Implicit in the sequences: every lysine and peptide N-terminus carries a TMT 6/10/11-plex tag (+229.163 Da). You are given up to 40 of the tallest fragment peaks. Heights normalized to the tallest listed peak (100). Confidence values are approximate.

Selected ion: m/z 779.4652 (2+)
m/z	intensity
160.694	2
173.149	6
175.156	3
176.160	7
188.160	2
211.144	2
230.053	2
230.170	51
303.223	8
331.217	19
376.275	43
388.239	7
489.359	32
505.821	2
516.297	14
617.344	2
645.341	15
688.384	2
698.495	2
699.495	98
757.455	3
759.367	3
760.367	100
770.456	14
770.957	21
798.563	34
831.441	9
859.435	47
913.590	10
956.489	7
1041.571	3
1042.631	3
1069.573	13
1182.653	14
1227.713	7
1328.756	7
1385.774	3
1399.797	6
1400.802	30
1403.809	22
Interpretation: TGQEDVPILK, 99%
Elemental formula: C64[13C]8H122N14[15N]2O21 | Error: -1.4 ppm | Matched intensity: 85% | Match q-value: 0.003 | Order not fixed by the main ion series: none
Peaks accounted for: 376.28: y1; 489.36: y2; 699.50: y4; 798.56: y5; 913.59: y6; 1042.63: y7; 1227.71: y9; 331.22: b1; 388.24: b2; 516.30: b3; 645.34: b4; 760.37: b5; 859.44: b6; 956.49: b7; 1069.57: b8; 1182.65: b9; 303.22: a1; 617.34: a4; 831.44: a6; 1041.57: a8; 770.46: p-H2O²⁺; 770.96: p-NH3²⁺; 211.14: internal PI; 230.17: whole tag

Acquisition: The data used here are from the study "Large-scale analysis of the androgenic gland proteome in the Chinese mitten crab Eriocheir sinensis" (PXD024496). In terms of species, the sample is from Eriocheir sinensis. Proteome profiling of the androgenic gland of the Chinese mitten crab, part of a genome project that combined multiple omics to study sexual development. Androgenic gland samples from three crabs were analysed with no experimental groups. Experimental condition: material: androgenic gland. Peptides were produced with trypsin as the protease. For these measurements the instrument was Q Exactive HF and fragmentation was done by HCD.